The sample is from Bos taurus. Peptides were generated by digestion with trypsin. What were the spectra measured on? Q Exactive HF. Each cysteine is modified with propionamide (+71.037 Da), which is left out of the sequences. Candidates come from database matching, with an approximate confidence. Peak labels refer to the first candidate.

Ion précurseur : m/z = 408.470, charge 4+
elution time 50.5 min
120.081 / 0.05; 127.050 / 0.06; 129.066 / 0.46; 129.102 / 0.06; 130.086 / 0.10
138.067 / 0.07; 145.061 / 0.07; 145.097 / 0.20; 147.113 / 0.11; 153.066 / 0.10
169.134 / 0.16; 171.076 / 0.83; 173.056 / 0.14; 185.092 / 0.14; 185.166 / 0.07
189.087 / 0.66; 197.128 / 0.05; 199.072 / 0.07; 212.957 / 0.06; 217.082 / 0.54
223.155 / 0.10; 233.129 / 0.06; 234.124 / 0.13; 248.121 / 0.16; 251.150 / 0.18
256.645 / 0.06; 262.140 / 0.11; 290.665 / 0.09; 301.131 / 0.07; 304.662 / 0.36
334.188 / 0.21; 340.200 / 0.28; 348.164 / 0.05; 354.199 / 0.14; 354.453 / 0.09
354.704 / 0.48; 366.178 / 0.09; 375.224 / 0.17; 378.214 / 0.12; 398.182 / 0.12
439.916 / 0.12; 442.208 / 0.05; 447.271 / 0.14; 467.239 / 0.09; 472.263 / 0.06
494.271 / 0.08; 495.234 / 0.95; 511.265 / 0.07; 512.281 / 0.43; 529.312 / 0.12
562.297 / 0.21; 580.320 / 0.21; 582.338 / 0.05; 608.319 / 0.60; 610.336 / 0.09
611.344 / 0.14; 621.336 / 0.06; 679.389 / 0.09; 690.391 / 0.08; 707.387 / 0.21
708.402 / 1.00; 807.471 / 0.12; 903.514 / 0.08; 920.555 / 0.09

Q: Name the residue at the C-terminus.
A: Lysine (K).

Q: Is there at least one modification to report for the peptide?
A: Modifications to report: none.

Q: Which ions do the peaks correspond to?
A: 147.113 y1 +K | 262.140 y2 +D | 375.224 y3 +L | 512.281 y4 +H | 256.645 y4^2+ | 611.344 y5 +V | 708.402 y6 +P | 354.704 y6^2+ | 807.471 y7 +V | 920.555 y8 +L | 529.312 y9^2+ +H | 439.916 y11^3+ +PY | 472.263 y12^3+ +P | 354.453 y12^4+ | 217.082 b2 +TD | 129.102 y1-H2O | 130.086 y1-NH3 | 494.271 y4-H2O | 690.391 y6-H2O | 199.072 b2-H2O | 189.087 a2 | 334.188 int PVH | 366.178 int HLD | 398.182 int PYH | 447.271 int HLVP | 495.234 int PPYH | 511.265 int PYHL | 562.297 int PVHLD | 608.319 int PPYHL | 610.336 int PYHLV | 707.387 int PPYHLV

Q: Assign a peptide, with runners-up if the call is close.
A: TDPPYHLVPVHLDK, confident, 99%